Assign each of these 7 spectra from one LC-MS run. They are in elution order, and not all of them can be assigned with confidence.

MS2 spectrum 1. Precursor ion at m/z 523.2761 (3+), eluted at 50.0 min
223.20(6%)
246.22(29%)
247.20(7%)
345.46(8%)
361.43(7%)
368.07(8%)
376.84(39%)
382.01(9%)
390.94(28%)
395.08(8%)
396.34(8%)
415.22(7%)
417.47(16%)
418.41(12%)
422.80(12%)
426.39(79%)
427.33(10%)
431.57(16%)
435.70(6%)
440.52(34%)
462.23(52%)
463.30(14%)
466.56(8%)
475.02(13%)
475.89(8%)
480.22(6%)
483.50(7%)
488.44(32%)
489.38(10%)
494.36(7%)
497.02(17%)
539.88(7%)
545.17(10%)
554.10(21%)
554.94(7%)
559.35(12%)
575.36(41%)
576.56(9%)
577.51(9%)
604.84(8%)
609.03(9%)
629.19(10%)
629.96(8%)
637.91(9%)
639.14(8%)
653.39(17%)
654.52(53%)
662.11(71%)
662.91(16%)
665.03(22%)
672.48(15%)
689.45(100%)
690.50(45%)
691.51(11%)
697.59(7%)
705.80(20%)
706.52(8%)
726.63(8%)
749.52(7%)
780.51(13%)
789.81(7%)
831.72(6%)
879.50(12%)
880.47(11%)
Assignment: ASKQW(+31.99)FVNITDVK
How sure: 85%
Molecular formula: C71H110N18O22 | Monoisotopic mass: 1566.8042 Da | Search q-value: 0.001 | Source protein: Isoleucine--tRNA ligase, mitochondrial (IARS2, A0A0B8RZH4) | Organism: Sus scrofa
What each peak is:
y2 246.22
y4 462.23
y5 575.36
y6 689.45
y6^2+ 345.46
y7^2+ 395.08
b4 415.22
b6 780.51
b6^2+ 390.94
b7 879.50
b7^2+ 440.52
b9^2+ 554.10
b11^2+ 662.11
b8-H2O^2+ 488.44
y4 13C 463.30
y6 13C 690.50

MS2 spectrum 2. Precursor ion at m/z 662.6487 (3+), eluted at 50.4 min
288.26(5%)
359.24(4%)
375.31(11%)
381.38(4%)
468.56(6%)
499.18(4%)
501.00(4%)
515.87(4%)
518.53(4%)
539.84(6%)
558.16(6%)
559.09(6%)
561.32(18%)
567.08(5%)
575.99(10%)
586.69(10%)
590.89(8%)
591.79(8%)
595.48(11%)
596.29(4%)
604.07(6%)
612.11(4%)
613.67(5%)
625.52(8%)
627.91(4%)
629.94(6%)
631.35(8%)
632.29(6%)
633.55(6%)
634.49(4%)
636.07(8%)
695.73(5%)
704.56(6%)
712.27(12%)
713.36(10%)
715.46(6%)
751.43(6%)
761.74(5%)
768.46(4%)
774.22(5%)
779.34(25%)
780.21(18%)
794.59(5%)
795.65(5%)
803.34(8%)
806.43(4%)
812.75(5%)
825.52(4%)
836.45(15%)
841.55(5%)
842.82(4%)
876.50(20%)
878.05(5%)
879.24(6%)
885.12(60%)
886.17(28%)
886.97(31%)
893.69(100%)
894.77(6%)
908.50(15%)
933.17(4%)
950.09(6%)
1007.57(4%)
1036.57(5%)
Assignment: SITKENYNQEW(+31.99)WSLR
How sure: 90%
Molecular formula: C88H128N24O29 | Monoisotopic mass: 1984.9279 Da | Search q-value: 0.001
What each peak is:
y2 288.26
y3 375.31
y4 561.32
y6 908.50
y7 1036.57
y8^2+ 575.99
y13^2+ 893.69
y14^2+ 950.09
b7 836.45
b9^2+ 539.84
b12^2+ 806.43
b10-H2O^2+ 595.48
y5 or y11^2+ 779.34

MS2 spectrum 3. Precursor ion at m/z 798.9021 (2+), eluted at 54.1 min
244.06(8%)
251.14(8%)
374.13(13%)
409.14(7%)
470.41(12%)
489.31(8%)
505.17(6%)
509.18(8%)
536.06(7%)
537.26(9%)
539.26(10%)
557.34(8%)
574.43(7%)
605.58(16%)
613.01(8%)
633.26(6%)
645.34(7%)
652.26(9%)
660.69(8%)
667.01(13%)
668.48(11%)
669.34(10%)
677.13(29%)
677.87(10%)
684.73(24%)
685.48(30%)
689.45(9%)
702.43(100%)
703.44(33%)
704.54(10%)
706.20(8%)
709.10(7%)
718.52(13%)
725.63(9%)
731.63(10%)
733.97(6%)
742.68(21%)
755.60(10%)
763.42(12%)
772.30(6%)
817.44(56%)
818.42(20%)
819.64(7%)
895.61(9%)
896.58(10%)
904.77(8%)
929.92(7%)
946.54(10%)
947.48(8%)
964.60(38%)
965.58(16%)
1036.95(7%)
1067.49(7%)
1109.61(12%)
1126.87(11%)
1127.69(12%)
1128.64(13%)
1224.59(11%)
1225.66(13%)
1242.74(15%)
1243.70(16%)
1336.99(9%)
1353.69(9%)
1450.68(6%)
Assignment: LLQDYFN(+0.98)GRDLNK
How sure: 99%
Molecular formula: C71H109N19O23 | Monoisotopic mass: 1595.7944 Da | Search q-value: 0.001
What each peak is:
y3 374.13
y4 489.31
y5 645.34
y6 702.43
y7 817.44
y8 964.60
y9 1127.69
y10 1242.74
y12^2+ 742.68
b4 470.41
b5 633.26
b7 895.61
b11 1336.99
b12 1450.68
y6-NH3 685.48
y8-H2O 946.54
y9-H2O 1109.61
y10-H2O 1224.59
y10-NH3 1225.66
y11-NH3 1353.69
b6-NH3 763.42
a5 605.58
y6 13C 703.44
y7 13C 818.42
y8 13C 965.58

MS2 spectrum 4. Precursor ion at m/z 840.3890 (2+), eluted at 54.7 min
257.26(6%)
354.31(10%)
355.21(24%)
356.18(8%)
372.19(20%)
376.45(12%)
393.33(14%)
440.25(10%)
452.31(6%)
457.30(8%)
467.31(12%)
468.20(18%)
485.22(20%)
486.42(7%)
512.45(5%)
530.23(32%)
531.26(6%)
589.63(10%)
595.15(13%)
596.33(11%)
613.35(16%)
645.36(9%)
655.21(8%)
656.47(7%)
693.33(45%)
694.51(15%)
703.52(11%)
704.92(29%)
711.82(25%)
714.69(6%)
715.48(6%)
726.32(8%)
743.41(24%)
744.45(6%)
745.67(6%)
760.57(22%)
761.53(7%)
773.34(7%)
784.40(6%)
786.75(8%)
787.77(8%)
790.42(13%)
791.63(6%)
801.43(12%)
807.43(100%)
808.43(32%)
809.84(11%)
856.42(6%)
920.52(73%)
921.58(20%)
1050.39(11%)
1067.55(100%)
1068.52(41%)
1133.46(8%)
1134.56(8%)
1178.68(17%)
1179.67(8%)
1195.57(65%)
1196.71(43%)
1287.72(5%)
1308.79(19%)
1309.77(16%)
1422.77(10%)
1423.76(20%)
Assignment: C(+57.02)PNLQFINYHW(+31.99)R
How sure: 90%
Molecular formula: C76H106N22O20S | Monoisotopic mass: 1678.7674 Da | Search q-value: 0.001
What each peak is:
y2 393.33
y3 530.23
y4 693.33
y5 807.43
y6 920.52
y7 1067.55
y8 1195.57
y9 1308.79
y9^2+ 655.21
y10 1422.77
y10^2+ 711.82
b3 372.19
b4 485.22
b5 613.35
b10 1287.72
y3-H2O 512.45
y5-NH3 790.42
y8-NH3 1178.68
b3-H2O 354.31
b3-NH3 355.21
b4-H2O 467.31
b4-NH3 468.20
b5-H2O 595.15
b6-NH3 743.41
b7-NH3 856.42
b9-NH3 1133.46
a4 457.30
y11^2+ or b6 760.57
b3-NH3 13C 356.18
y3 13C 531.26
y4 13C 694.51
b6-NH3 13C 744.45
y5 13C 808.43
y6 13C 921.58
y7 13C 1068.52
y8-NH3 13C 1179.67
y8 13C 1196.71
y9 13C 1309.77

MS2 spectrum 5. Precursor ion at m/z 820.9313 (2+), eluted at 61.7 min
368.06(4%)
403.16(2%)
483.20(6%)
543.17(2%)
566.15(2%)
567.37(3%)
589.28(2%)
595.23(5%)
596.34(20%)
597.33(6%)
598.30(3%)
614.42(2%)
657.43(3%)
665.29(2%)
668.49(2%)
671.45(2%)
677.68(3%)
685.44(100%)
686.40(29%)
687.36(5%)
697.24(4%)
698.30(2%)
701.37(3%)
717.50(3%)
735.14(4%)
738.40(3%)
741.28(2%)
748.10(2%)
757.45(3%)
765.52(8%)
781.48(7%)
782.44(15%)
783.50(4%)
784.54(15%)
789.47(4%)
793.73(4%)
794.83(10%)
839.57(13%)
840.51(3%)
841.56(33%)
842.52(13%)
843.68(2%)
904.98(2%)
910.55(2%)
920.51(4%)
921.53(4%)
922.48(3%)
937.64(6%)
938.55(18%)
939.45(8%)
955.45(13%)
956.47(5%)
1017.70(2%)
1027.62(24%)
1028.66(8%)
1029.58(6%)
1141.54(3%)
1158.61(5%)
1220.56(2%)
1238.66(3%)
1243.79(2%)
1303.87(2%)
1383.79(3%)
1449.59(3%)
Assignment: QQENLWGVPSVVQR as its M+1 isotope
How sure: 85%
Molecular formula: C72H114N22O22 | Monoisotopic mass: 1638.8478 Da | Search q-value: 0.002
What each peak is:
y6 685.44
y7 784.54
y8 841.56
y9 1027.62
y12 1383.79
b8 955.45
b11 1238.66
y6-NH3 668.49
b4-NH3 483.20
b5-H2O 595.23
b5-NH3 596.34
b6-H2O 781.48
b6-NH3 782.44
b8-H2O 937.64
b8-NH3 938.55
b11-H2O 1220.56
b5-NH3 13C 597.33
y6 13C 686.40
b6-NH3 13C 783.50
y8 13C 842.52
b8-NH3 13C 939.45
b8 13C 956.47
y9 13C 1028.66

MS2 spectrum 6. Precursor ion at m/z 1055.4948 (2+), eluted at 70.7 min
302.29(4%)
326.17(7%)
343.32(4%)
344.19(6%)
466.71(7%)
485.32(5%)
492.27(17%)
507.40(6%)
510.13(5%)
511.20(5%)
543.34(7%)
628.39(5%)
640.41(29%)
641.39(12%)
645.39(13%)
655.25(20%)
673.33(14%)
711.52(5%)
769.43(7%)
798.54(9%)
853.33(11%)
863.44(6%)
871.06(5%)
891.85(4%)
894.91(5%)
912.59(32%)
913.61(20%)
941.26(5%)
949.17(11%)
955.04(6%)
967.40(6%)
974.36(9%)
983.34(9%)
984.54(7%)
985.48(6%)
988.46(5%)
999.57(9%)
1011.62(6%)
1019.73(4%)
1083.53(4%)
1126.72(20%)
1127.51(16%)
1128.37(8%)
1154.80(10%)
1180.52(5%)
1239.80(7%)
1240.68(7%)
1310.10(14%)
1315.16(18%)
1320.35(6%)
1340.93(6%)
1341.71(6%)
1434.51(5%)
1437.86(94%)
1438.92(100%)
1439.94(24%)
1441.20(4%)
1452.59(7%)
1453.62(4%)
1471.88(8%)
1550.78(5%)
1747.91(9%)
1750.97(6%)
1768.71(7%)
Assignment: SN(+0.98)C(+57.02)FYPTLDVNSAPSLPAR
How sure: 90%
Molecular formula: C92H140N24O31S | Monoisotopic mass: 2108.9837 Da | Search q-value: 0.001
What each peak is:
y3 343.32
y5 543.34
y6 640.41
y7 711.52
y8 798.54
y9 912.59
y10 1011.62
y11 1126.72
y12 1239.80
y13 1340.93
y14 1437.86
y16 1747.91
b4 510.13
b5 673.33
y3-NH3 326.17
b4-H2O 492.27
b5-H2O 655.25
b7-H2O 853.33
b8-NH3 967.40
b10-H2O 1180.52
b14-NH3 1550.78
b16-NH3 1750.97
a5 645.39
y6 13C 641.39
y9 13C 913.61
y12 13C 1240.68
y14 13C 1438.92

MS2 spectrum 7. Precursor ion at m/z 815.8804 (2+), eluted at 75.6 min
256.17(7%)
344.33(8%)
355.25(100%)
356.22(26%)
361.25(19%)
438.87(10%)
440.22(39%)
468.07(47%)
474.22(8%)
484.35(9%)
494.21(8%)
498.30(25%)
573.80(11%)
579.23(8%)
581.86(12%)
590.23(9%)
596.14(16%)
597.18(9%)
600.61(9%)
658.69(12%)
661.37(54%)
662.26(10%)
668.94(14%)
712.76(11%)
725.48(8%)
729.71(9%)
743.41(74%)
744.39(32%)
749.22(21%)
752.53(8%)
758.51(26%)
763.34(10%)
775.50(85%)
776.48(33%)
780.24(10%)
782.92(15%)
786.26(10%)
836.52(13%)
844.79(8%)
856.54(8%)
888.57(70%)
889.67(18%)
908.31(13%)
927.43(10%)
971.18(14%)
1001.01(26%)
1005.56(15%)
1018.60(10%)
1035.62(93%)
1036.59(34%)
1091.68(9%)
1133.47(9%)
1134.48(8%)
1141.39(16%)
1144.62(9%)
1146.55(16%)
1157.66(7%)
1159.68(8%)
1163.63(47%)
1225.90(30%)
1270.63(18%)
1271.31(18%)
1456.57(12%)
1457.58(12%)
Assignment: C(+39.99)PNLQFINYHWR
How sure: 75%
What each peak is:
y2 361.25
y3 498.30
y4 661.37
y5 775.50
y6 888.57
y7 1035.62
y8 1163.63
b3 355.25
b4 468.07
b6 743.41
b7 856.54
b9 1133.47
b10 1270.63
b11 1456.57
y2-NH3 344.33
b5-NH3 579.23
a4 440.22
b3 13C 356.22
y4 13C 662.26
b6 13C 744.39
y5 13C 776.48
y6 13C 889.67
y7 13C 1036.59
b9 13C 1134.48
b11 13C 1457.58

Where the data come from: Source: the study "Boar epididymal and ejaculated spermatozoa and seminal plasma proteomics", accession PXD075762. Sample origin: Sus scrofa domesticus. Conditions of this sample: strain: Pietrain; material: ejaculated spermatozoa; health: mature fertile; fraction: gel band 3; extract: SDS extraction, SDS-PAGE in-gel tryptic digest. The proteins had been digested by trypsin. MS instrument: LTQ Orbitrap Velos | fragmentation: CID. Fragment masses are of low resolution, good to about 0.5 m/z.